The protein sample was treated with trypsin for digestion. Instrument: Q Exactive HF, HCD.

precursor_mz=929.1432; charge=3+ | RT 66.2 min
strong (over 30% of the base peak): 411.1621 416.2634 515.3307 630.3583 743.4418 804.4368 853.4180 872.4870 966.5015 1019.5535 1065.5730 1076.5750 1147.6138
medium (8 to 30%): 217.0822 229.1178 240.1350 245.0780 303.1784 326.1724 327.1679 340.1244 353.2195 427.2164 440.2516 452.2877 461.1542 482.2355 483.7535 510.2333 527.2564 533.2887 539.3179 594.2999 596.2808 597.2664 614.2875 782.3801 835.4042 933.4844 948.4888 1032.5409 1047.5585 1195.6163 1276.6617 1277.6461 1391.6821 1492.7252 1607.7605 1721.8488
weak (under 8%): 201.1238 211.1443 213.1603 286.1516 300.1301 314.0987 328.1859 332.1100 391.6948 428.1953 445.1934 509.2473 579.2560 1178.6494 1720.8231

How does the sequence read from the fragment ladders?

For precursor m/z 929.1432 and charge 3+: neutral mass 2784.408 Da.

y ladder as read from the C-terminus, with water plus a proton (19.018) as the base:
y2 303.1784: +284.1606 = maybe Q + R; order not shown
y3 416.2634: +113.0850 = L/I
y4 515.3307: +99.0673 = V
y5 630.3583: +115.0276 = D
y6 743.4418: +113.0835 = L/I
y7 872.4870: +129.0452 = E
y8 1019.5535: +147.0665 = F
y9 1076.5750: +57.0215 = G
y10 1147.6138: +71.0388 = A
y11 1276.6617: +129.0479 = E
y12 1391.6821: +115.0204 = D
y13 1492.7252: +101.0431 = T
y14 1607.7605: +115.0353 = D
Going from the last y ion to the whole peptide (MH+): 1177.65 = an unassigned stretch

The b ladder begins at 1.007 (a proton) and is read from the N-terminus:
b(n) 300.1301: +299.1228 = an unassigned stretch
b(n) 428.1953: +128.0652 = maybe Q, or A + G; order not shown
b(n) 527.2564: +99.0611 = V
b(n) 614.2875: +87.0311 = S
b(n) 782.3801: +168.0926 = maybe A + P; order not shown
b(n) 853.4180: +71.0379 = A
b(n) 966.5015: +113.0835 = L/I
b(n) 1065.5730: +99.0715 = V
b(n) 1178.6494: +113.0764 = L/I

That gives {299.1228}{128.0652}VS{168.0926}ALVLDTDEAGFELDVL{284.1606}; these steps do not settle the rest. L stands for leucine or isoleucine, which have the same mass.

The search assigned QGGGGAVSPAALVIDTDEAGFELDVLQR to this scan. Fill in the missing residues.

QGGG accounts for the 299.1228 gap (calc. 299.123).
GA accounts for the 128.0652 gap (calc. 128.059).
PA accounts for the 168.0926 gap (calc. 168.090).
QR accounts for the 284.1606 gap (calc. 284.160).
The whole peptide comes to 2784.393 Da, against 2784.408 measured.

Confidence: very high, 99%
Identified fragments:
mz,ion
201.1238,int. ID-CO
213.1603,int. LV
217.0822,int. DT
229.1178,int. ID
240.1350,int. PAA
245.0780,int. DE
286.1516,y2-NH3
300.1301,b4
303.1784,y2
314.0987,int. DTD-H2O
327.1679,int. SPAA
328.1859,int. VID
332.1100,int. DTD
340.1244,b5-NH3
353.2195,int. PAAL
411.1621,b6-NH3
416.2634,y3
428.1953,b6
445.1934,int. IDTD
452.2877,int. PAALV
461.1542,int. DTDE
509.2473,b7-H2O
510.2333,b7-NH3
515.3307,y4
527.2564,b7
596.2808,b8-H2O
597.2664,b8-NH3
614.2875,b8
630.3583,y5
743.4418,y6
782.3801,b10
835.4042,b11-H2O
853.4180,b11
872.4870,y7
948.4888,b12-H2O
966.5015,b12
1019.5535,y8
1047.5585,b13-H2O
1065.5730,b13
1076.5750,y9
1147.6138,y10
1178.6494,b14
1276.6617,y11
1391.6821,y12
1492.7252,y13
1607.7605,y14
1720.8231,y15